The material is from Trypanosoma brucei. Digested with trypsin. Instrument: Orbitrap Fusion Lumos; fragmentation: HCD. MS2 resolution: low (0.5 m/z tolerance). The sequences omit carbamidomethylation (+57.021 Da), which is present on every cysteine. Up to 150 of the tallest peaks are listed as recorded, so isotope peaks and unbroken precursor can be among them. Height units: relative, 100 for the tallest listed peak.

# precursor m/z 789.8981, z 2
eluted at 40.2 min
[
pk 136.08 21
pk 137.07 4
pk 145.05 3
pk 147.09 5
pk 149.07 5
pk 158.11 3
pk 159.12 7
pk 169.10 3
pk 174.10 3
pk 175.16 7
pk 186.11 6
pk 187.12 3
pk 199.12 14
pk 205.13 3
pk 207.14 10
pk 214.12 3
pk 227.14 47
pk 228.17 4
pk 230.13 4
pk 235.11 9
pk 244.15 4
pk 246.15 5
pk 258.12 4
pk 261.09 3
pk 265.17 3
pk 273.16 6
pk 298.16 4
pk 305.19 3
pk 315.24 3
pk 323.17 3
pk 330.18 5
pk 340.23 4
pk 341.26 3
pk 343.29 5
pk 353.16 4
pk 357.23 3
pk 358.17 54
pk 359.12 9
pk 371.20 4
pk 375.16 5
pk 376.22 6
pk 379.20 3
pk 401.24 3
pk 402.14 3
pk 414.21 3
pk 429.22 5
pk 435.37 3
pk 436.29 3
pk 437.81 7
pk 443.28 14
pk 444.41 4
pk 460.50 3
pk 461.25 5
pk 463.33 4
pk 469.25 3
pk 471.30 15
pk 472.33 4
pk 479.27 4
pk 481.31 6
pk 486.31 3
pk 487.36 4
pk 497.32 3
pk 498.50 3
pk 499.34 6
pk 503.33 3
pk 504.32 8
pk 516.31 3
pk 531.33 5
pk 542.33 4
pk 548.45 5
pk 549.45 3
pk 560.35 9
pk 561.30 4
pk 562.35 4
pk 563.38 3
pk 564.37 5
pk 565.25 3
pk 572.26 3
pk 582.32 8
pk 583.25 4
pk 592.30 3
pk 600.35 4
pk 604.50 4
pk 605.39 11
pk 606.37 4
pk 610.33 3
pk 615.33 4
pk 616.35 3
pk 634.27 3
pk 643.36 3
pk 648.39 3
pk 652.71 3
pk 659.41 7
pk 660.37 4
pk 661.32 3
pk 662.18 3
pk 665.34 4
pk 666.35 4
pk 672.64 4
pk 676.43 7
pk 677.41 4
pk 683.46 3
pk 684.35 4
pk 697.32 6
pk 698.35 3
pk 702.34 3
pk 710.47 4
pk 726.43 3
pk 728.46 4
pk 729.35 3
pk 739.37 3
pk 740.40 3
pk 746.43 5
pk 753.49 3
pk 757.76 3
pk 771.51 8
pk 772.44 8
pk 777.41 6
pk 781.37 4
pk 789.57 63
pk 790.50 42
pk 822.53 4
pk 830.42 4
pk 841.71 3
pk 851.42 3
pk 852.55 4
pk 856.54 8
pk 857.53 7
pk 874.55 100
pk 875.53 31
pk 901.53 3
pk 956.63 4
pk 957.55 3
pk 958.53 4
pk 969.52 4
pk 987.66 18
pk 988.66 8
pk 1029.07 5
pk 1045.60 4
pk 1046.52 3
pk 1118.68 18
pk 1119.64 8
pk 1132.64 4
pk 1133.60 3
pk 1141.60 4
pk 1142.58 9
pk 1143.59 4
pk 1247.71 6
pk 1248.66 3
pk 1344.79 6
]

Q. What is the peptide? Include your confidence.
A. YAPEMLPTATQTQK (0.99)

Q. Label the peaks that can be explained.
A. y1 = 147.09 | a2 = 207.14 | b2 = 235.11 | y3-H2O = 358.17 | y3-H2O M+1 = 359.12 | y3 = 376.22 | b4-H2O = 443.28 | b4-H2O M+1 = 444.41 | b4 = 461.25 | y4-H2O = 486.31 | y4-NH3 = 487.36 | y4 = 504.32 | b5 = 592.30 | y5 = 605.39 | y5 M+1 = 606.37 | y6-NH3 = 659.41 | y6 = 676.43 | y8-H2O = 856.54 | y8 = 874.55 | y8 M+1 = 875.53 | y9 = 987.66 | y9 M+1 = 988.66 | y10 = 1118.68 | y10 M+1 = 1119.64 | y11 = 1247.71 | y11 M+1 = 1248.66 | y12 = 1344.79

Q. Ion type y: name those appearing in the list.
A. y1, y3, y4, y5, y6, y8, y9, y10, y11 and y12.

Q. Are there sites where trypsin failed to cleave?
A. None present.